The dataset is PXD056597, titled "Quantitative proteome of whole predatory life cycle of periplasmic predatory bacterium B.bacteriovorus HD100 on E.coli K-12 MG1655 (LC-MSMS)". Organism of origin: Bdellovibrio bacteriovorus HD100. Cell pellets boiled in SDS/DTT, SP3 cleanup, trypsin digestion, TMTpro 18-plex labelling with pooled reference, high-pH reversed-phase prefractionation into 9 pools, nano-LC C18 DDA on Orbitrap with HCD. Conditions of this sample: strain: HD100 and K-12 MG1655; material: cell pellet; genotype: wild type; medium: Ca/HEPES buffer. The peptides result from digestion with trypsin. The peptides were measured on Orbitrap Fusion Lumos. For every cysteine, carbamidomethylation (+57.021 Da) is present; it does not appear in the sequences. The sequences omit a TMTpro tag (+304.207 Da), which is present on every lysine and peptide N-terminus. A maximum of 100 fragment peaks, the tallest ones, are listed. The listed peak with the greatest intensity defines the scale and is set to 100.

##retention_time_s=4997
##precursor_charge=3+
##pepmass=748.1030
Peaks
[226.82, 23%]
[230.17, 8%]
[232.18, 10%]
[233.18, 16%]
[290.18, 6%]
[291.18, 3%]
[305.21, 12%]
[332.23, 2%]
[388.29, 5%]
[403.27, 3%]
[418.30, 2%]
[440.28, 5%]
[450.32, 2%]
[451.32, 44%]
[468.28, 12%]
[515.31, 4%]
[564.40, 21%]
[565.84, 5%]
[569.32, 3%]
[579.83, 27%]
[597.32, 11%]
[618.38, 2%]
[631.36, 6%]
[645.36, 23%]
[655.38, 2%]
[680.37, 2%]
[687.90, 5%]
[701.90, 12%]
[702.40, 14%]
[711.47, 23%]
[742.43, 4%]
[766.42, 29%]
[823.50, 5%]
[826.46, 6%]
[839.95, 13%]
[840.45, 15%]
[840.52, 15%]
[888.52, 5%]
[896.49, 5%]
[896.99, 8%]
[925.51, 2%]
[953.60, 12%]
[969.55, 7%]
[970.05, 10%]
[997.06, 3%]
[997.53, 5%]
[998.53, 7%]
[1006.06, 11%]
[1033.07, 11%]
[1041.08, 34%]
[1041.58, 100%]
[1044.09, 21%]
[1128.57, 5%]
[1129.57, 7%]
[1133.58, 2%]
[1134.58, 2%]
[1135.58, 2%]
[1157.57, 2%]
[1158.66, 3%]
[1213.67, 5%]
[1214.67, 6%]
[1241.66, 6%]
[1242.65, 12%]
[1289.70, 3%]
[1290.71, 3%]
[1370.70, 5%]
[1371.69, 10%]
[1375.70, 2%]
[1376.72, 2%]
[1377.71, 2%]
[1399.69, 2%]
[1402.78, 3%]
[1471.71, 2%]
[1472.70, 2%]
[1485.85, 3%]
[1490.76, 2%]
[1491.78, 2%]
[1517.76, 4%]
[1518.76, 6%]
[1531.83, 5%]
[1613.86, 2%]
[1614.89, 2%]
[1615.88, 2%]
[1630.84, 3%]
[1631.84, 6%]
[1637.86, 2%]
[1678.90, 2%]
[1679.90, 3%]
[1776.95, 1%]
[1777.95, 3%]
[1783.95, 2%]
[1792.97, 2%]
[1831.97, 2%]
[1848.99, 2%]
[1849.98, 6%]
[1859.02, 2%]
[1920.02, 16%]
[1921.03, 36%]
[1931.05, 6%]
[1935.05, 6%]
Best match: YEKEMIEFLK - 99%
PTMs: only the fixed ones; Chemical formula: C86[13C]21H171N15[15N]6O27S; Theoretical neutral mass: 2241.2901 Da; Error: -1.3 ppm; Matched intensity: 41%; Bond coverage: 9 of 9; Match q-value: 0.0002; Observed mass: 2241.287 Da; Stretches of unproven order: none
Fragment assignments:
| m/z | ion |
|---|---|
| 451.32 | y1 |
| 564.40 | y2 |
| 711.47 | y3 |
| 840.52 | y4 |
| 953.60 | y5 |
| 1213.67 | y7 |
| 823.50 | y8²⁺ |
| 468.28 | b1 |
| 597.32 | b2 |
| 515.31 | b3²⁺ |
| 1158.66 | b4 |
| 579.83 | b4²⁺ |
| 1289.70 | b5 |
| 645.36 | b5²⁺ |
| 1402.78 | b6 |
| 701.90 | b6²⁺ |
| 1531.83 | b7 |
| 766.42 | b7²⁺ |
| 1678.90 | b8 |
| 839.95 | b8²⁺ |
| 896.49 | b9²⁺ |
| 440.28 | a1 |
| 569.32 | a2 |
| 742.43 | precursor-NH3³⁺ |
| 305.21 | whole tag |
| 702.40 | b6²⁺ isotope |
| 840.45 | b8²⁺ isotope |
| 896.99 | b9²⁺ isotope |
| 1214.67 | y7 isotope |
| 1290.71 | b5 isotope |
| 1679.90 | b8 isotope |